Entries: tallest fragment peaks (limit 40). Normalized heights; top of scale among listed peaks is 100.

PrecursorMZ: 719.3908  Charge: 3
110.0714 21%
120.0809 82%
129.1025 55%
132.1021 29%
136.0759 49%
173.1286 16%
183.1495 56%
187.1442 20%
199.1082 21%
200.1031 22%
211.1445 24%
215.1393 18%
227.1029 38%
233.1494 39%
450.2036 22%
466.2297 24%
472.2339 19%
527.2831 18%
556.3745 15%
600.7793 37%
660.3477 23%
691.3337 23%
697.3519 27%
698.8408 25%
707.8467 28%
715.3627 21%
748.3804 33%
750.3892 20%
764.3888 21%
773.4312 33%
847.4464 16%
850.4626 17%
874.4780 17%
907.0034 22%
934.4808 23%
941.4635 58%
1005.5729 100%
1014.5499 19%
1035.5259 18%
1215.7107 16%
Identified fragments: 132.1021 is y1 +L, 233.1494 is y2 +T, 556.3745 is y5 +PLL, 1005.5729 is y9, 1215.7107 is y11 +PL, 200.1031 is b3 +AAG, 527.2831 is b6 +LDV, 715.3627 is b8 +TS, 941.4635 is b10 +PE, 215.1393 is y2-H2O, 697.3519 is b8-H2O, 660.3477 is int PLPTNH, 110.0714 is immonium H
Peptide call: AAGLDVTSPEPLPTNHPLLTL (90%)
Mods: none
Calculated mass: 2155.1525 Da
Precursor error: -0.9 ppm
Share of listed intensity explained: 34%
Cleavages seen: 8 of 20
Source protein: Glyoxylate reductase/hydroxypyruvate reductase (GRHPR, Q9UBQ7)
Position in protein: 265-285
Protein's organism: Homo sapiens

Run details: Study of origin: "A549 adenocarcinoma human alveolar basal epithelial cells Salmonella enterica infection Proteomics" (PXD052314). The study's record names Escherichia coli and Homo sapiens. Conditions of this sample: strain: A549; material: cells. Which protease was used? None; the peptides were measured undigested. The instrument was Orbitrap Exploris 480, and the fragmentation method was HCD.